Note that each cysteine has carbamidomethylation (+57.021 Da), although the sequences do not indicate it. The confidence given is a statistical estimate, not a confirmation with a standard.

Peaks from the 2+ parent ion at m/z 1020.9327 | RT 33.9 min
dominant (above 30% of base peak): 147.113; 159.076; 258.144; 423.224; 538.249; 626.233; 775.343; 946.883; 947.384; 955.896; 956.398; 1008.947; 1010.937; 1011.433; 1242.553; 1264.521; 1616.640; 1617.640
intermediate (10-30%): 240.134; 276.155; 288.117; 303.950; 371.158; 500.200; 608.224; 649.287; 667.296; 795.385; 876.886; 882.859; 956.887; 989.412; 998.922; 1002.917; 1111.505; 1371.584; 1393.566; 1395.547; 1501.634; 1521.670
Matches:
1) SAETEKEMANMKEDFEK with an aluminium ion in place of three protons (+23.958 Da); the site is not settled (0.90)
Precursor neutral mass: 2039.851 Da
Peak annotations: 147.113 = y1, 159.076 = b2, 258.144 = y2-H2O, 276.155 = y2, 288.117 = b3, 371.158 = b4-H2O, 423.224 = y3, 500.200 = b5-H2O, 538.249 = y4, 649.287 = y5-H2O, 667.296 = y5, 795.385 = y6, 1111.505 = y9, 1242.553 = y10, 1395.547 = y11

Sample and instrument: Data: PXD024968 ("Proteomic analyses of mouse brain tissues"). The biological material was derived from Mus musculus. Digested with trypsin. The measurements used Q Exactive HF as the mass spectrometer and HCD for fragmentation.